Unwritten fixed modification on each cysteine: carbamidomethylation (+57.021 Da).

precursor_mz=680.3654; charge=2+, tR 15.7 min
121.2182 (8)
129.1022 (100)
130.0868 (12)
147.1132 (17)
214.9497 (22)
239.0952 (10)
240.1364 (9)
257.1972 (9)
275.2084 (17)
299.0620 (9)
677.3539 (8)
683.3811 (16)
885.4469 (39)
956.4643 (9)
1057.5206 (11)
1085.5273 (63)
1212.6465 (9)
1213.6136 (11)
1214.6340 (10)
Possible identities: {"AINRLDSDAEKK": "90%"}
Error: +0.6 ppm
Matched intensity: 78%
Bonds covered: 5 of 11
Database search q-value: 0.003
Source protein: Alpha-macroglobulin-like TED domain-containing protein (DPMN_178347, A0A9D4IMI4)
Protein positions: 39-50
Measured neutral mass: 1358.716 Da
Assigned peaks: 129.1022 -> y1-H2O, 130.0868 -> y1-NH3, 147.1132 -> y1, 257.1972 -> y2-H2O, 275.2084 -> y2, 677.3539 -> y6, 683.3811 -> b6, 885.4469 -> b8, 956.4643 -> b9, 1085.5273 -> b10, 1213.6136 -> b11

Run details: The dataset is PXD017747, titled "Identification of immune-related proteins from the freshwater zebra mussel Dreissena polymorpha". Origin (species): Dreissena polymorpha. Protein cleavage by trypsin. What were the spectra measured on? Q Exactive HF.